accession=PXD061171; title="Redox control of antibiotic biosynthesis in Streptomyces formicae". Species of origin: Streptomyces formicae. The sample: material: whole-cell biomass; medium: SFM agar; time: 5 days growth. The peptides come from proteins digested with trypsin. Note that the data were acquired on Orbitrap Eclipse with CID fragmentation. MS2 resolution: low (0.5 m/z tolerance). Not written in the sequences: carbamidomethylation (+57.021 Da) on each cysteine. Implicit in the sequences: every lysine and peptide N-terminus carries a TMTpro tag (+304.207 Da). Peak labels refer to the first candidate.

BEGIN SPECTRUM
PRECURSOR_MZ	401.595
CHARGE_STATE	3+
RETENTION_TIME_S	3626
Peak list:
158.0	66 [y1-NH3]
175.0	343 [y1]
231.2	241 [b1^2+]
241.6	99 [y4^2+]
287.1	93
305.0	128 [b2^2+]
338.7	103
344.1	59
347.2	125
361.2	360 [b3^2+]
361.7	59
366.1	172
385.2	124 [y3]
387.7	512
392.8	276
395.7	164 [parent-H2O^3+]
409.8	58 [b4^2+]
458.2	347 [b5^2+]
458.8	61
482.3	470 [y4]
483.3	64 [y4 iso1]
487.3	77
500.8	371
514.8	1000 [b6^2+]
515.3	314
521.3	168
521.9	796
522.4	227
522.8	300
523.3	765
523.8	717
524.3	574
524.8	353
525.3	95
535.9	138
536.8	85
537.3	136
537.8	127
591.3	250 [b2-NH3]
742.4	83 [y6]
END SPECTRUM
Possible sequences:
* RFIPPLR	99%
Formula: C51[13C]7H96N14[15N]2O11; Calculated monoisotopic mass: 1201.7620 Da; Share of listed intensity explained: 36%; Cleavages seen: 6 of 6; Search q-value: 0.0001; Stretches of unproven order: none